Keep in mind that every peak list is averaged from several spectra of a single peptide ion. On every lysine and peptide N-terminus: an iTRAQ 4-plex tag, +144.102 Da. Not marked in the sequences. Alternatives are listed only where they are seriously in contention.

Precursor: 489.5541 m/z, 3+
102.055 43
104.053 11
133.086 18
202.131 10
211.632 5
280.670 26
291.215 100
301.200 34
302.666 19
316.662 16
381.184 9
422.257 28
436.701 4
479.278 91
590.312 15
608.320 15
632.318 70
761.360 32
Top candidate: GVFS[Phospho]DEEGMK
Assignment confidence: 99%
Lower-ranked matches: nothing close
PTMs: phosphorylation on S4
Chemical formula: C54[13C]6H96N13[15N]2O23PS
Intensity explained: 83%
Bonds covered: 6 of 9
Residues the ladder does not order: F3-E6
Fragment annotation: 102.055 is immonium E, 104.053 is immonium M, 202.131 is b1, 211.632 is y2^2+, 291.215 is y1, 301.200 is b2, 422.257 is y2, 479.278 is y3, 590.312 is y4-18, 608.320 is y4, 632.318 is b5-98, 761.360 is b6-98

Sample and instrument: The sample was obtained from Plasmodium falciparum. How were the ions fragmented? By HCD.